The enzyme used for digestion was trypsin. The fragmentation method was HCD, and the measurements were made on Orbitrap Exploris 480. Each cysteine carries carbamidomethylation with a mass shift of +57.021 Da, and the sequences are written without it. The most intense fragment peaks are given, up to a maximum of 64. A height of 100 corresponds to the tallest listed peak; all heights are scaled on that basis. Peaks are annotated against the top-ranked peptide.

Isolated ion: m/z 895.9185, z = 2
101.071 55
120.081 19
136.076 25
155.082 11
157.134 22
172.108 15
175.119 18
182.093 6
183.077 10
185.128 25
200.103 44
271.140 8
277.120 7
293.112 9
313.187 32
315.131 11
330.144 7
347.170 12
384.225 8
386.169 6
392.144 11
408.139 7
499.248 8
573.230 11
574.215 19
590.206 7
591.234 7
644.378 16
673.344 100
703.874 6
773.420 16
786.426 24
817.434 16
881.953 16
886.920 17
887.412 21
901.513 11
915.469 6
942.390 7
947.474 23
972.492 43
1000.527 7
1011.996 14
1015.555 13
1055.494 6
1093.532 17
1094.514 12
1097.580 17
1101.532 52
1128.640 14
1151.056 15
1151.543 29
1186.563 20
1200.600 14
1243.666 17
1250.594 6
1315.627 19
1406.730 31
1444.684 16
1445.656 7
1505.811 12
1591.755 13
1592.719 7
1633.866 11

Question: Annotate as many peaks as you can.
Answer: 175.119 is y1, 673.344 is y5, 786.426 is y6, 915.469 is y7, 972.492 is y8, 1101.532 is y9, 1200.600 is y10, 1315.627 is y11, 200.103 is b2, 347.170 is b3, 182.093 is b2-H2O, 183.077 is b2-NH3, 330.144 is b3-NH3, 573.230 is b5-H2O, 574.215 is b5-NH3, 101.071 is a1, 172.108 is a2, 886.920 is parent-H2O^2, 887.412 is parent-NH3^2, 277.120 is FE internal, 392.144 is FED internal, 120.081 is imm(F)

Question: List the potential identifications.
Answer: QAFEDVEGEIPWNTR
Match probability: 0.99
Not ruled out: n/a
Probably mixed in: IAQADYEMEGAVYDLNKEGAEIVR/3 at m/z 895.44, with 185.128 is b2, 313.187 is b3, 384.225 is b4, 499.248 is b5, 773.420 is y7, 901.513 is y8, 1015.555 is y9, 1128.640 is y10, 1243.666 is y11, 1406.730 is y12